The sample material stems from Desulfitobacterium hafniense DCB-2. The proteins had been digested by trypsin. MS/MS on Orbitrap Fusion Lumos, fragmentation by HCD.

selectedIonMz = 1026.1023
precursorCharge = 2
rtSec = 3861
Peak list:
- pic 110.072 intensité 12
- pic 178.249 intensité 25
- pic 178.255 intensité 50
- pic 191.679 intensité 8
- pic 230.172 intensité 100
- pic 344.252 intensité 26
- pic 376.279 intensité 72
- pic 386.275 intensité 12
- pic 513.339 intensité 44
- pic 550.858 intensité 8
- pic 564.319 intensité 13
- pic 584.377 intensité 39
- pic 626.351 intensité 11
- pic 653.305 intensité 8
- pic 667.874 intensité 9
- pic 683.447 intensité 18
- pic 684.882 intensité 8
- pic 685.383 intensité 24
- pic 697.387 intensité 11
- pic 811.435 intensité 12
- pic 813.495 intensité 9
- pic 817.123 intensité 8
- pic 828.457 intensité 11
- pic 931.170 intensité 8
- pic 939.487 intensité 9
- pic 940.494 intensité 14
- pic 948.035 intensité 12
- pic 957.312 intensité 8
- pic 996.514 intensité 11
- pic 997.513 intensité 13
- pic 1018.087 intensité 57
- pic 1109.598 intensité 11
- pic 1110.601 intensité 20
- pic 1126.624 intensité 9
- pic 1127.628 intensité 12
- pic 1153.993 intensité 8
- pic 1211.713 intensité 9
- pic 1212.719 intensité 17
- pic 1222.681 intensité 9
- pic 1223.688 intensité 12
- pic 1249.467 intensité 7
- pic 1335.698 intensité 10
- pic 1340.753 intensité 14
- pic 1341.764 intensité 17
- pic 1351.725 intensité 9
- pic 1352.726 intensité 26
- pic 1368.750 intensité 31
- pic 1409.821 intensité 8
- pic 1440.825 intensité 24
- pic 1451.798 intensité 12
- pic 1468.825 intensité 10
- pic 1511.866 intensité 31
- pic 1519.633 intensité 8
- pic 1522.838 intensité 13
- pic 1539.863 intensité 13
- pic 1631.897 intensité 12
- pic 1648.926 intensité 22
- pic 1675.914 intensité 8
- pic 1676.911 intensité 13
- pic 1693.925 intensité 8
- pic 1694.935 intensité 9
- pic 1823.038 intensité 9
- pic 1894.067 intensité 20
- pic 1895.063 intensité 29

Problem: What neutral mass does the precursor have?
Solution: 2050.190 Da, i.e. (m/z − 1.00728) × 2.

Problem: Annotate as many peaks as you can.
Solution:
- immonium H, 110.07
- tag ion, 230.17
- y1, 376.28
- b1, 386.28
- y2, 513.34
- y3, 584.38
- b3-NH3, 626.35
- y4, 683.45
- b10²⁺, 684.88
- b4-NH3, 697.39
- b5-NH3, 811.44
- b5, 828.46
- b6-NH3, 939.49
- b7-NH3, 996.51
- b7-NH3 isotope, 997.51
- b8-NH3, 1109.60
- b8, 1126.62
- b8 isotope, 1127.63
- b9-NH3, 1222.68
- b9-NH3 isotope, 1223.69
- a10, 1340.75
- a10 isotope, 1341.76
- b10-NH3, 1351.73
- b10, 1368.75
- b13, 1675.91
- b13 isotope, 1676.91

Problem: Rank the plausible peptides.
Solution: [TMT6plex]-RQEANQGLIEVAHK[TMT6plex]
Probability correct: 99%

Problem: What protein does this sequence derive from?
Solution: Cobalamin (Vitamin B12) biosynthesis CbiX protein (Dhaf_1302, B8G240), residues 14 to 27.

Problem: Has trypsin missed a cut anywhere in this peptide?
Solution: The missed-cleavage count is 1, with no cut after R1.

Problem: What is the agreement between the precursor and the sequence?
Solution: The error is +10.3 ppm relative to the theoretical m/z of 1026.0917.